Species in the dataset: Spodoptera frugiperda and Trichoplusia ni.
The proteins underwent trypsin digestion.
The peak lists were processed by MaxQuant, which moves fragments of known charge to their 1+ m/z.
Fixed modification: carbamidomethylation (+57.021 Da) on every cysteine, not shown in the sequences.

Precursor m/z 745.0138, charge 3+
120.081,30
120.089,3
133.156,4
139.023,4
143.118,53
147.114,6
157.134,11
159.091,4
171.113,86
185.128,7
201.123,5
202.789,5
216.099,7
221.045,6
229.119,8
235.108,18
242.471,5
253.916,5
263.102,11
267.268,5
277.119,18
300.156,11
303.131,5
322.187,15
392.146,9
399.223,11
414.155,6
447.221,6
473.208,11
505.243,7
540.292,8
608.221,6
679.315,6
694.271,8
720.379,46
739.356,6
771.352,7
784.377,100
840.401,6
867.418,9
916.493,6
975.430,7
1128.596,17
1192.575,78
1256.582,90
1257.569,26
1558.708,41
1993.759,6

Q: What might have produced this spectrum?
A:
- VALDFESNTPDLM[Oxidation]PM[Oxidation]HQQK (prob. 99%)

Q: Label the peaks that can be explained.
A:
120.081 → imm. F
143.118 → a2
147.114 → y1
157.134 → int. AL-CO
171.113 → b2
185.128 → int. AL
201.123 → int. LD-CO
216.099 → int. NT
229.119 → int. LD
235.108 → int. DF-CO
263.102 → int. DF
277.119 → int. FE
300.156 → int. ALD
303.131 → int. SNT
392.146 → int. DFE
399.223 → b4
473.208 → int. PDLM[Oxidation]
540.292 → y4
679.315 → y11++
720.379 → y6-CH4SO
771.352 → y13-NH3++
784.377 → y6
867.418 → y7-CH4SO
975.430 → y16++
1192.575 → y10-CH4SO
1256.582 → y10
1558.708 → y13

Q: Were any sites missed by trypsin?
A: None.